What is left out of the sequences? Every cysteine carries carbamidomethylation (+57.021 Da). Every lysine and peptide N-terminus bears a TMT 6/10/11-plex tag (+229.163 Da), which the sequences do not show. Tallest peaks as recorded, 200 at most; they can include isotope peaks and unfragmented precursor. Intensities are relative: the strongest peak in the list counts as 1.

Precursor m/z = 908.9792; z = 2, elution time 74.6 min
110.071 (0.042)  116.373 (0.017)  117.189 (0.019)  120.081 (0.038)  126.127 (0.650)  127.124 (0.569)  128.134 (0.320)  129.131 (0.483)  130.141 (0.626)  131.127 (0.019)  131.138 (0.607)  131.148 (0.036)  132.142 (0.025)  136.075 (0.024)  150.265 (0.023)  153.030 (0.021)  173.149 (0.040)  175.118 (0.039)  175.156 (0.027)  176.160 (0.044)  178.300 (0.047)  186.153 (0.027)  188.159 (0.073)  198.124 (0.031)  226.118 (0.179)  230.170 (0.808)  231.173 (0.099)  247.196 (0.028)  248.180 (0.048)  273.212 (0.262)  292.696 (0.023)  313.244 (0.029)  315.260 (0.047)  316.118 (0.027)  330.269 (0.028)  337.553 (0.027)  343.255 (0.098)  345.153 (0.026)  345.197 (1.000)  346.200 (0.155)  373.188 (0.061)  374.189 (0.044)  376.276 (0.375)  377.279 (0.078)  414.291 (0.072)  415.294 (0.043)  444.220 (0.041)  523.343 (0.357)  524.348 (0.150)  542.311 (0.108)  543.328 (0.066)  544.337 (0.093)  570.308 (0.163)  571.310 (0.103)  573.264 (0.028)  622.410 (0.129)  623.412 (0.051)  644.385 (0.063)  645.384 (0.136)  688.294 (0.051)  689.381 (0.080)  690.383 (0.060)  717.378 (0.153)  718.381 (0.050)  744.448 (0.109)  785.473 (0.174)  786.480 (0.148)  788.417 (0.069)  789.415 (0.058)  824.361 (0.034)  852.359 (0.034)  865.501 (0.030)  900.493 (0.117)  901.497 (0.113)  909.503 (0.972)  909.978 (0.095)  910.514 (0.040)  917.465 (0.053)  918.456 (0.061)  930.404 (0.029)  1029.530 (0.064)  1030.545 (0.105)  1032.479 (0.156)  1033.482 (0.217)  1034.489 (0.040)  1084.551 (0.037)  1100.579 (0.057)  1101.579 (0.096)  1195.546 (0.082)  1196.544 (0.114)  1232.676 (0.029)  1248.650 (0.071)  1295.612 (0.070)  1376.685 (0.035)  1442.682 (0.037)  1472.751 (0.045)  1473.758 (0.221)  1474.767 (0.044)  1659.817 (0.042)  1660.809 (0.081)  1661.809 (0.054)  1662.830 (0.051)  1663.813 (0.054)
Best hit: DPQFAEDYVFK [99%]
Modifications: only the fixed ones
Formula: C80[13C]8H127N15[15N]2O24
Calculated mass: 1815.9449 Da
Error: -0.6 ppm
Share of listed intensity explained: 67%
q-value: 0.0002
Neutral mass: 1815.944 Da
Peak identities: {"345.197": "b1", "230.170": "whole tag", "126.127": "reporter ion", "130.141": "reporter ion", "131.138": "reporter ion", "127.124": "reporter ion", "129.131": "reporter ion", "376.276": "y1", "523.343": "y2", "128.134": "reporter ion", "226.118": "int PQ", "785.473": "y4", "570.308": "b3", "1032.479": "b7", "346.200": "b1 13C", "717.378": "b4", "524.348": "y2 13C", "786.480": "y4 13C", "622.410": "y3", "900.493": "y5", "1196.544": "b8 13C", "901.497": "y5 13C", "542.311": "a3", "571.310": "b3 13C", "231.173": "whole tag 13C", "1195.546": "b8", "689.381": "a4", "377.279": "y1 13C", "788.417": "b5", "1029.530": "y6", "373.188": "int PQF", "690.383": "a4 13C", "789.415": "b5 13C", "1100.579": "y7", "917.465": "b6", "623.412": "y3 13C", "688.294": "int PQFAED", "718.381": "b4 13C", "1472.751": "y10", "120.081": "imm. F", "131.148": "reporter ion", "198.124": "int PQ-CO", "573.264": "int PQFAE", "132.142": "reporter ion 13C", "136.075": "imm. Y"}

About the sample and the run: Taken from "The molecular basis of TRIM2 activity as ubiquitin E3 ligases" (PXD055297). Species in the dataset: Homo sapiens and Mus musculus. Sample details: method: TMT isobaric labelling, high pH reversed-phase fractionation, nanoLC-MS/MS DDA; fraction: fraction 10. Proteolysis was carried out with trypsin. Ions fragmented via HCD.